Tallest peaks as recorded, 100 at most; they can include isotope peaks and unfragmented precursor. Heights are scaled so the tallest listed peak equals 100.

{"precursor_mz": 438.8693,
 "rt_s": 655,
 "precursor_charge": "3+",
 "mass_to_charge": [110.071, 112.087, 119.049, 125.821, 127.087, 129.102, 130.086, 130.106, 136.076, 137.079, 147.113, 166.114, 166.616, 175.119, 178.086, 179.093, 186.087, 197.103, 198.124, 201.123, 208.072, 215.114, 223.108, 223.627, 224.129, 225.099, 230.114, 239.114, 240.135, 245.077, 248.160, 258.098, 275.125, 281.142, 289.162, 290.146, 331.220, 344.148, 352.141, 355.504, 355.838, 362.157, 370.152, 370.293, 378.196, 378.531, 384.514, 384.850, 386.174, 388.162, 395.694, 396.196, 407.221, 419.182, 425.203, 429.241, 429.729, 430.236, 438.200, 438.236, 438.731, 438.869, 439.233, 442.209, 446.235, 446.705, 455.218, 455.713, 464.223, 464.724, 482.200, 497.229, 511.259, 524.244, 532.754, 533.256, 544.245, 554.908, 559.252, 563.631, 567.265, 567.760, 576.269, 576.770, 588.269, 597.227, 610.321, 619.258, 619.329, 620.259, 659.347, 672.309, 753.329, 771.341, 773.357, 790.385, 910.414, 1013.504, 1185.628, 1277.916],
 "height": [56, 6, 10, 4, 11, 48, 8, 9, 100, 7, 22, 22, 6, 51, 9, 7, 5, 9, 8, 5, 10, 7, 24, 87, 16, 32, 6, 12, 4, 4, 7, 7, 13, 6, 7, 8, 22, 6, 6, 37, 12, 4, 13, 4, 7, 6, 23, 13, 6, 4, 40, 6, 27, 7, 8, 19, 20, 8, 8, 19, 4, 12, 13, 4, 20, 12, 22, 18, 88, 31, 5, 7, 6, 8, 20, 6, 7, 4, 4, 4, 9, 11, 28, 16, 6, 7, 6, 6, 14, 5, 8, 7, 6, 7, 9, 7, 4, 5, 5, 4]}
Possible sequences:
* YSHHTQDDRR: 0.99
Molecular formula: C53H79N21O19
Theoretical neutral mass: 1313.5861 Da
Error: -0.0 ppm
Organism: Homo sapiens
Observed mass: 1313.586 Da
Stretches of unproven order: T5-Q6
Ions assigned: 136.076 is imm(Y), 464.223 is y7^2, 223.627 is y3^2, 110.071 is imm(H), 175.119 is y1, 395.694 is y6^2, 355.504 is y8^3, 225.099 is internal-SH, 464.724 is y7^2 M+1, 576.269 is y9^2, 223.108 is a2, 384.514 is y9^3, 455.218 is y7-18^2, 331.220 is y2, 166.114 is y2^2, 532.754 is y8^2, 455.713 is y7-17^2, 576.770 is y9^2 M+1, 224.129 is y3^2 M+1, 275.125 is internal-HH, 384.850 is y9^3 M+1, 370.152 is b3-18, 355.838 is y8^3 M+1, 438.869 is prec^3, 239.114 is internal-HT, 567.760 is y9-17^2, 567.265 is y9-18^2, 197.103 is internal-SH-28, 773.357 is y6-17, 524.244 is y8-17^2, 215.114 is y3-17^2, 544.245 is y4-17, 137.079 is imm(Y) M+1, 672.309 is y5-17, 790.385 is y6, 344.148 is internal-SHH-18, 533.256 is y8^2 M+1, 396.196 is y6^2 M+1, 112.087 is imm(R-17), 166.616 is y2^2 M+1, 230.114 is internal-TQ, 281.142 is y4^2, 482.200 is internal-HTQD, 910.414 is y7-17, 388.162 is b3, 362.157 is internal-SHH

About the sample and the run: Taxonomy: Homo sapiens. Conditions of this sample: clinical group: histologically normal; time: adult; material: natural killer cells; extract: SDS-PAGE gel protein fractionation; method: gel fractionation, LTQ Orbitrap Elite; fraction: 11. Frag. method: HCD.